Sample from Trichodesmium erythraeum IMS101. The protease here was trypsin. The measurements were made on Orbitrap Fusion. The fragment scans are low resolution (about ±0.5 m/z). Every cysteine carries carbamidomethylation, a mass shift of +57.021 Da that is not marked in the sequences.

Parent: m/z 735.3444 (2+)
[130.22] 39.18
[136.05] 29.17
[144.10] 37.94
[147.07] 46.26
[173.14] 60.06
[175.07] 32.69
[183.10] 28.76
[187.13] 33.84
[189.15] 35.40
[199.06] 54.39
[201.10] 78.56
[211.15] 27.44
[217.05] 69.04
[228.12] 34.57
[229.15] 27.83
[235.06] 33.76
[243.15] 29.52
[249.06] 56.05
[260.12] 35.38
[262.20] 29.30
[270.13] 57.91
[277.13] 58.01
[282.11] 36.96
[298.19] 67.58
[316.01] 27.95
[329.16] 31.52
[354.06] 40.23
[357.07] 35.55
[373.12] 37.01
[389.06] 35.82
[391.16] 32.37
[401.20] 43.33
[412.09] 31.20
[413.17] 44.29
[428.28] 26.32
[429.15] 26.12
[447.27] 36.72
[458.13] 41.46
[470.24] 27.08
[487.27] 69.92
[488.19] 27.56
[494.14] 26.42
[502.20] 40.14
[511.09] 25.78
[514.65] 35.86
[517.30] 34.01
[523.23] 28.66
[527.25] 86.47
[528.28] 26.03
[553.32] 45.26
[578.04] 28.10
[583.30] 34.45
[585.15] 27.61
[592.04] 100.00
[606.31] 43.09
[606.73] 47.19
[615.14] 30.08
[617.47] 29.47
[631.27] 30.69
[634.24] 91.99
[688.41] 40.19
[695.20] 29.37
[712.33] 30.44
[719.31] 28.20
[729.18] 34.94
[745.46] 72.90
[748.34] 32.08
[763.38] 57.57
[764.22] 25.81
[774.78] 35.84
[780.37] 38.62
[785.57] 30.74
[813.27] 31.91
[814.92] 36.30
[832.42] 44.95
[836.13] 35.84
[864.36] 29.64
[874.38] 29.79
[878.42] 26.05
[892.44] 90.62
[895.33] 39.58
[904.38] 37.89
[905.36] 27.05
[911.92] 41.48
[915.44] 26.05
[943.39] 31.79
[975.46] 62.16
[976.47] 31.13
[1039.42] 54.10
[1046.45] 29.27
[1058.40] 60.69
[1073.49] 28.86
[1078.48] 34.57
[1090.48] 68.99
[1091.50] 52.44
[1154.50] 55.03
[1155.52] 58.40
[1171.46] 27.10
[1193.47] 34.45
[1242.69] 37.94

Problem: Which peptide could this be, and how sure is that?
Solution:
1. DTVDM[Oxidation]EEFNLLK	99%

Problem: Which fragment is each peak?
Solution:
m/z 147.07: y(1)
m/z 260.12: y(2)
m/z 487.27: y(4)
m/z 634.24: y(5)
m/z 763.38: y(6)
m/z 892.44: y(7)
m/z 1039.42: y(8)
m/z 1154.50: y(9)
m/z 217.05: b(2)
m/z 316.01: b(3)
m/z 243.15: y(2)-NH3
m/z 470.24: y(4)-NH3
m/z 874.38: y(7)-H2O
m/z 199.06: b(2)-H2O
m/z 413.17: b(4)-H2O
m/z 578.04: b(5) or y(9)^2+
m/z 488.19: y(4) 13C
m/z 764.22: y(6) 13C

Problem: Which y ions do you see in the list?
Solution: y1, y2, y4, y5, y6, y7, y8 and y9.

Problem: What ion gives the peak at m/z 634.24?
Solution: m/z 634.24 = y(5); the last 5 residues (FNLLK), charge 1+.

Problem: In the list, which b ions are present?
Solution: b2 and b3.

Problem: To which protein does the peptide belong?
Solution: NAD(P)H-quinone oxidoreductase subunit 4L (ndhE, Q115G8), residues 96 to 107.